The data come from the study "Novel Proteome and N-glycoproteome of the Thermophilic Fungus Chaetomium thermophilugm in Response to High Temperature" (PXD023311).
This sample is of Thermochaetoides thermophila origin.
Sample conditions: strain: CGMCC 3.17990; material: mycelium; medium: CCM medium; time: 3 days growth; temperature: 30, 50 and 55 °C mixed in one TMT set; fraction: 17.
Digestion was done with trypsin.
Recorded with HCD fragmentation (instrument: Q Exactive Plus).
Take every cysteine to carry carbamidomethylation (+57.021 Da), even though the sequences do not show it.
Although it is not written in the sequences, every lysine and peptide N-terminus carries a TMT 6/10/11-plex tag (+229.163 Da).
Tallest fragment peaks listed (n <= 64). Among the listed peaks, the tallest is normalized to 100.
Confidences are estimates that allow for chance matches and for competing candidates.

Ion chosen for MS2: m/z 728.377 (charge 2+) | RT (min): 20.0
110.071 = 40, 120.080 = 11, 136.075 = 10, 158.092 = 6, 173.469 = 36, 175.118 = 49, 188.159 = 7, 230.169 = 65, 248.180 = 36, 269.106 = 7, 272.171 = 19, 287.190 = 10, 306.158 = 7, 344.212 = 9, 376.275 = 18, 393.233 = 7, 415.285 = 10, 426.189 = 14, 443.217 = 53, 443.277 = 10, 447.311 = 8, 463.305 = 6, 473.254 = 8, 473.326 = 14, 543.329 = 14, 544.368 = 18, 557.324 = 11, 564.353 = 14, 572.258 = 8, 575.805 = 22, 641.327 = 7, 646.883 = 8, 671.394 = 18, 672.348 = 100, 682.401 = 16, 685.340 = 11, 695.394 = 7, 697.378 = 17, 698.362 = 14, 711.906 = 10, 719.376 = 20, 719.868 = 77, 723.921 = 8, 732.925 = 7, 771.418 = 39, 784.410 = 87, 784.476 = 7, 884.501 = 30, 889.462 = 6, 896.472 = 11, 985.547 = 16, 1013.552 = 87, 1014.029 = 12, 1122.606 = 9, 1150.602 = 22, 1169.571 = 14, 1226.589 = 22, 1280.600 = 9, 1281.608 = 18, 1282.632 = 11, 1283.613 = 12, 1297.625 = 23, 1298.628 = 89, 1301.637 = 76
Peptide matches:
#1 GGVNDVLEHMR: 0.90
Modified residues: only the fixed ones
Chemical formula: C58[13C]4H103N18[15N]O19S
Bonds covered: 10 of 10
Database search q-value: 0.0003
Protein: Glucose-6-phosphate isomerase (CTHT_0035120, G0S6P5)
Species: Chaetomium thermophilum
Order not shown by the fragments: none
What each peak is: H immonium = 110.071; y1-17 = 158.092; y1 = 175.118; cleaved tag = 230.169; int(HM) = 269.106; b1 = 287.190; y2 = 306.158; b2 = 344.212; a3 = 415.285; y3-17 = 426.189; y3 = 443.217; b3 = 443.277; b4 = 557.324; y4 = 572.258; b9^2 = 575.805; b10^2 = 641.327; b5 = 672.348; y5 = 685.340; precursor-18^2 = 719.376; precursor-17^2 = 719.868; b6 = 771.418; y6 = 784.410; b7 = 884.501; a8 = 985.547; b8 = 1013.552; a9 = 1122.606; b9 = 1150.602; y10 = 1169.571